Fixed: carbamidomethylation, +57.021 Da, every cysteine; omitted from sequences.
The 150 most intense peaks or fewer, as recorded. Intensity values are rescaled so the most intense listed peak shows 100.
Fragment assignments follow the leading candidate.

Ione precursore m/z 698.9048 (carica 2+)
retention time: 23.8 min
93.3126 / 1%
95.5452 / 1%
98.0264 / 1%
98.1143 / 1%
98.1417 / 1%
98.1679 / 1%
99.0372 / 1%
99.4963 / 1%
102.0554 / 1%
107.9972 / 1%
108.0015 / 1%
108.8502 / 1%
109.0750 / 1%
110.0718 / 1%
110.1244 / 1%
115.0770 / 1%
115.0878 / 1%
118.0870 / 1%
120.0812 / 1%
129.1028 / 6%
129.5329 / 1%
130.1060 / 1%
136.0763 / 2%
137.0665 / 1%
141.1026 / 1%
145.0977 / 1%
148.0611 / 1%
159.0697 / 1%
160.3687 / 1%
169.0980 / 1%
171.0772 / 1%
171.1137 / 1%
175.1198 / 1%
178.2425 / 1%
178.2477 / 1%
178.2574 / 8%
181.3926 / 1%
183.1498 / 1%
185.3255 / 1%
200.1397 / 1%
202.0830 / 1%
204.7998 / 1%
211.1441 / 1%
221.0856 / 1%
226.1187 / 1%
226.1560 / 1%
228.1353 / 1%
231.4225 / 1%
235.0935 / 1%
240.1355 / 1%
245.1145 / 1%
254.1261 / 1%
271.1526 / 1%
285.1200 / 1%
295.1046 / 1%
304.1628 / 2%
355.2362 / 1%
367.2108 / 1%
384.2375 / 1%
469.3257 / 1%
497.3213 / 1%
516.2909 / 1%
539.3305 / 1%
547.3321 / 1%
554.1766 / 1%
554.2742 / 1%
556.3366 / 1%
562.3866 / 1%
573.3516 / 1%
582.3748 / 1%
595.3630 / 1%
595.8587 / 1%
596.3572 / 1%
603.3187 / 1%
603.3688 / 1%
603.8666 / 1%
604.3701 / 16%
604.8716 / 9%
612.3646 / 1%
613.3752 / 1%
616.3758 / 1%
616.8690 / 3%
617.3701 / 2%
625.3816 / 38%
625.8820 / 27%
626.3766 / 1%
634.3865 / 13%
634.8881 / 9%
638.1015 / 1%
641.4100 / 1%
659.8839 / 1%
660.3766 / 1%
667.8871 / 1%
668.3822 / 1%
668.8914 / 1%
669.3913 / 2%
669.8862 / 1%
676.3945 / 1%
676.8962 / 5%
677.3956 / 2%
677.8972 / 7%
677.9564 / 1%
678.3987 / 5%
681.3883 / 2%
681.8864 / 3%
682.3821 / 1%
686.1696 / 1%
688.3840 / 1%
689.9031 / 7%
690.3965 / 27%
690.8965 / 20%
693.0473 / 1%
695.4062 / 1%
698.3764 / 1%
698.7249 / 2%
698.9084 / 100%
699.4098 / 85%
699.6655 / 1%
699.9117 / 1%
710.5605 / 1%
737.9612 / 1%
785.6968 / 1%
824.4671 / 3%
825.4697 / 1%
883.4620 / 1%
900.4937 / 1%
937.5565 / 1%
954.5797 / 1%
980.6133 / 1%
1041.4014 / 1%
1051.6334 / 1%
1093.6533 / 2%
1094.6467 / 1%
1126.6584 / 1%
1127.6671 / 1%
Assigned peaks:
immonium E	102.0554
y_1+	148.0611
int. IP-CO	183.1498
int. IP	211.1441
b_2-NH3+	254.1261
b_2+	271.1526
y_2+	304.1628
b_3-NH3+	367.2108
b_3+	384.2375
a_4+	469.3257
b_4+	497.3213
b_9++	547.3321
y_4+	573.3516
b_10-H2O++	616.3758
b_10-NH3++	616.8690
b_10-NH3++ isotope	617.3701
b_10++	625.3816
b_10++ isotope	625.8820
precursor-H2O++	689.9031
precursor-NH3++	690.3965
precursor-NH3++ isotope	690.8965
precursor++	698.9084
precursor++ isotope	699.4098
precursor++ 2nd isotope	699.9117
b_7+	824.4671
b_7+ isotope	825.4697
y_7-NH3+	883.4620
y_7+	900.4937
b_8+	937.5565
b_9+	1093.6533
y_9+	1126.6584
y_9+ isotope	1127.6671
Proposed peptide: NRLIPTELRRE (0.99)
Molecular formula: C59H105N21O18
Share of listed intensity explained: 71%
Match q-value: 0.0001
Order not fixed by the main ion series: N1-R2, P5-E7

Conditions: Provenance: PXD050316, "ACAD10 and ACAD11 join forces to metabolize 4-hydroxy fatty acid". Sample origin: Homo sapiens. The proteins had been digested by Glu-C. Instrument used: Orbitrap Fusion Lumos. Fragmentation used: HCD.